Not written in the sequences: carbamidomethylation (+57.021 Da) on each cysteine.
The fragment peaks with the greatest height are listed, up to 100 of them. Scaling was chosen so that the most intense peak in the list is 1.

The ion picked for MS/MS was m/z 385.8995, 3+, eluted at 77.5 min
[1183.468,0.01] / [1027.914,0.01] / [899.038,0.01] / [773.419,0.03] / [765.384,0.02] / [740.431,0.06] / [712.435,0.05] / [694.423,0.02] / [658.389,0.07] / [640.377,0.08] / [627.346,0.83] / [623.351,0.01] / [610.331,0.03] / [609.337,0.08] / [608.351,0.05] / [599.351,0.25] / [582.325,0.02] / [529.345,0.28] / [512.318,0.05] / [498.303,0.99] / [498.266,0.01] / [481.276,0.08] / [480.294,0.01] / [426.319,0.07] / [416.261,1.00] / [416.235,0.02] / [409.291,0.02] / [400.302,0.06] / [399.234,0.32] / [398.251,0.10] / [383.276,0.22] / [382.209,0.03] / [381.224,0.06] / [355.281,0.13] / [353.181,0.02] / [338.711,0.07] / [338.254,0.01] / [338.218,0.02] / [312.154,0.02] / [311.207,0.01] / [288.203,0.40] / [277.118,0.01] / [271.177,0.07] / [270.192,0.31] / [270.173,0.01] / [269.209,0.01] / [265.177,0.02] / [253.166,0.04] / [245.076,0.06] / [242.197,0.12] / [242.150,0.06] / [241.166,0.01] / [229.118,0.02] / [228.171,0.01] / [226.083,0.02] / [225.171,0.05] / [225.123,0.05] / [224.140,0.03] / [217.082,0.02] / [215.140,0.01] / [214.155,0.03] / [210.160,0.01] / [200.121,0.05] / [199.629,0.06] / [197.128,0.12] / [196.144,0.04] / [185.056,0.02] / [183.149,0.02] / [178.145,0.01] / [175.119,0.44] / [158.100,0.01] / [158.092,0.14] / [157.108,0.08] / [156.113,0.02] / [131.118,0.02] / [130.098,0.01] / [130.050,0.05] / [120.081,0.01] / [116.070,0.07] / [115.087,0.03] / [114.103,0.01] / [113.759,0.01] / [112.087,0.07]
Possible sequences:
* RLLDELQLR: almost certain
Monoisotopic mass: 1154.6772 Da
Share of listed intensity explained: 83%
Bonds covered: 7 of 8
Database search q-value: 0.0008
Measured neutral mass: 1154.677 Da
Marked peaks:
- y(3), 416.261
- b(4), 498.303
- b(5), 627.346
- y(1), 175.119
- y(2), 288.203
- y(3)-NH3, 399.234
- b(2), 270.192
- y(4), 529.345
- a(5), 599.351
- b(3), 383.276
- y(1)-NH3, 158.092
- a(3), 355.281
- a(2), 242.197
- y(3)-H2O, 398.251
- y(1)-H2O, 157.108
- b(5)-H2O, 609.337
- y(5)-H2O, 640.377
- b(4)-NH3, 481.276
- imm R-NH3, 112.087
- y(5), 658.389
- y(2)-NH3, 271.177
- internal DE, 245.076
- b(6), 740.431
- internal LQ, 242.150
- y(3)-NH3++, 200.121
- a(6), 712.435
- y(4)-NH3, 512.318
- b(2)-NH3, 253.166
- internal LQ-CO, 214.155
- y(6), 773.419
- y(4)++, 265.177
- internal LD, 229.118
- internal DE-CO, 217.082
- b(4)-H2O, 480.294

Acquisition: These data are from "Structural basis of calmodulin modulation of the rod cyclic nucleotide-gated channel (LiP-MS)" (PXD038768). Species of origin: Bos taurus. Rod outer segments in LiP buffer, calmodulin titration, 5 min proteinase K or water, boiled, deoxycholate, TCEP/iodoacetamide, trypsin/Lys-C, C18 cleanup; Easy-nLC 1200 C18 120 min gradient, Orbitrap Exploris 480, 41-window DIA; pooled DDA for library. Sample conditions: material: rod outer segment membranes. Proteins were cut into peptides with trypsin. Instrument: Orbitrap Exploris 480 (fragmentation by HCD).